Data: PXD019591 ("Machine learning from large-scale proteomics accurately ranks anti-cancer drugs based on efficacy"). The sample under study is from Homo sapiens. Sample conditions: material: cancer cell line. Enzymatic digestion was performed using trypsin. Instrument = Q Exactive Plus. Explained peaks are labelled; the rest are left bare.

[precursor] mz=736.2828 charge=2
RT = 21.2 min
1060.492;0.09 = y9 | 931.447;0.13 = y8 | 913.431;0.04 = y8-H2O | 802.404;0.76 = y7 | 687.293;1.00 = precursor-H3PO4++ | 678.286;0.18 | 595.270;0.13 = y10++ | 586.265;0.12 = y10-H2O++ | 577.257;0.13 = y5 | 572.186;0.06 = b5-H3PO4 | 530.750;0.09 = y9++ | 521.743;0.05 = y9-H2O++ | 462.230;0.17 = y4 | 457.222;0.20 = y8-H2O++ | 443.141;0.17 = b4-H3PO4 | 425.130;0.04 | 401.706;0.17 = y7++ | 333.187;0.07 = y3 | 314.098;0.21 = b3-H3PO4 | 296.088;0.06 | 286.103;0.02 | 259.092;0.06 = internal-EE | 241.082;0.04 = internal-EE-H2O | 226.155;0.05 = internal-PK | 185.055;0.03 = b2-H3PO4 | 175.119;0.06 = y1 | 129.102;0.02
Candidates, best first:
#1 S[Phospho]DEEEPKDESAR	0.99
Explained intensity: 92%
Bonds covered: 8 of 11
From protein: Membrane-associated progesterone receptor component 1 (PGRMC1, O00264)
Position in protein: 181-192
Taxon: Homo sapiens
Residues the ladder does not order: S1-D2, P6-K7, S10-A11